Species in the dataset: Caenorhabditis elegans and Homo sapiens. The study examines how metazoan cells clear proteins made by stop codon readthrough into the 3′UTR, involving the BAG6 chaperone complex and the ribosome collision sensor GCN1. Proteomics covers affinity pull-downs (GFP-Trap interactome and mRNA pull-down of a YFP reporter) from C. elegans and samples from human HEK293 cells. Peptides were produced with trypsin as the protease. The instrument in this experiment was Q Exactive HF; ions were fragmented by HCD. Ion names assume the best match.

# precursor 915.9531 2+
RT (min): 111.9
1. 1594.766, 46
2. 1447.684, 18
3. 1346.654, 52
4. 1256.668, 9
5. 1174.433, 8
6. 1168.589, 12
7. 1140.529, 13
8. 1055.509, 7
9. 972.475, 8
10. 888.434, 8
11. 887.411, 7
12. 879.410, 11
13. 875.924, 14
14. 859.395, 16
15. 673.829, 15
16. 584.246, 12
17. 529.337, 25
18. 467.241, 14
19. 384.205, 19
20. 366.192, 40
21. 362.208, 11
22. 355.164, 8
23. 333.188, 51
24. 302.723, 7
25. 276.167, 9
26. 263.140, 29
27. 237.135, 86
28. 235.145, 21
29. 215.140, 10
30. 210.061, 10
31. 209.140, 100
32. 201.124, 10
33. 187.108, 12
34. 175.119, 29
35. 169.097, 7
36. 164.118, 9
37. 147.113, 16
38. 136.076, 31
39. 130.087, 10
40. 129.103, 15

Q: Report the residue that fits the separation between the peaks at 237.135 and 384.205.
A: That is a gap of 147.070, so it matches phenylalanine (F) (residue mass 147.068).

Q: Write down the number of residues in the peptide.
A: The peptide is 15 residues long.

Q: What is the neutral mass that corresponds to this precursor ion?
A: (m/z − 1.00728) × 2 = 1829.892 Da.

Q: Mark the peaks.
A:
ion	m/z
y1 +R	175.12
y2 +T	276.17
y3 +G	333.19
y7	879.41
y11	1346.65
y11^2	673.83
y13 +FT	1594.77
b2 +HV	237.14
b3 +F	384.21
b3-H2O	366.19
b4-H2O	467.24
a2	209.14
internal PEQ	355.16

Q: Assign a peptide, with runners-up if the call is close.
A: HVFTPEQLHFFDGTR
Reliability: confident